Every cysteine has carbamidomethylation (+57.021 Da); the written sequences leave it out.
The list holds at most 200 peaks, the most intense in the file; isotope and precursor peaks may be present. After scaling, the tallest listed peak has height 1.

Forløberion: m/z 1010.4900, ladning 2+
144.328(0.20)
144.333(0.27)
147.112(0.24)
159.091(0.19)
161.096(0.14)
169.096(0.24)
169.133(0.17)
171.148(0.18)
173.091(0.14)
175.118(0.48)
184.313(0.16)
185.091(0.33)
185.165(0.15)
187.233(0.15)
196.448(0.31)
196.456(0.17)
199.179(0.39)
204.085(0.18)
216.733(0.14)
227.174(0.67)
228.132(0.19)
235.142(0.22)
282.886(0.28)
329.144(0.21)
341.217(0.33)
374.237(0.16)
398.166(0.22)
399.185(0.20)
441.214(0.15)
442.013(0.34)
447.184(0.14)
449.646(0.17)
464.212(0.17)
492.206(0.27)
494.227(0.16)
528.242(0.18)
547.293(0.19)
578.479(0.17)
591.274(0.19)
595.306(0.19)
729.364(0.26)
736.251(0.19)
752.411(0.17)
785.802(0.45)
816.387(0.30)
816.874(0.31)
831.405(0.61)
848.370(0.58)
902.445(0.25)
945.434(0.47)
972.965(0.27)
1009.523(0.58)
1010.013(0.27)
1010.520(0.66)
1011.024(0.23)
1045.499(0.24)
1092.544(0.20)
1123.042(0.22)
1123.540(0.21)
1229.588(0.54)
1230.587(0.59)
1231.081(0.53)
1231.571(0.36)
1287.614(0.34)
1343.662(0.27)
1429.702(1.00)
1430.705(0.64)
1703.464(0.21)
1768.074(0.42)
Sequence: VGGDYVSLGQVESGPVWDR
Confidence: highly likely
Chemical formula: C89H134N24O30 | Monoisotopic mass: 2018.9698 Da | Precursor mass error: -2.1 ppm | Explained intensity: 26% | Bonds covered: 8 of 18 | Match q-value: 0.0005 | Source protein: Insulin-like growth factor 2 receptor (IGF2R, A0A671UM86) | Residues: 1422-1440 | Organism: Sparus aurata | Residues the ladder does not order: V1-D4, S7-L8, G9-V11, G14-D18
What each peak is: y1 +R at 175.118, y6 at 729.364, y7 +S at 816.387, y8 +E at 945.434, y11 +GQV at 1229.588, y13 +SL at 1429.702, b4 at 329.144, b5 +Y at 492.206, b6 +V at 591.274, a5 at 464.212, immonium W at 159.091, y11 isotope at 1230.587, y13 isotope at 1430.705

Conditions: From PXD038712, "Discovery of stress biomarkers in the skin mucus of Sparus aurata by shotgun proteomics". Material from Sparus aurata was analysed. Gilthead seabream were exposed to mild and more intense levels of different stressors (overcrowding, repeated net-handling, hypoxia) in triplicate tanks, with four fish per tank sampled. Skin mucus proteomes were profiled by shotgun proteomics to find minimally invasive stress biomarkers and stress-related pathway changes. Enzymatic digestion was performed using trypsin. What were the spectra measured on? Q Exactive.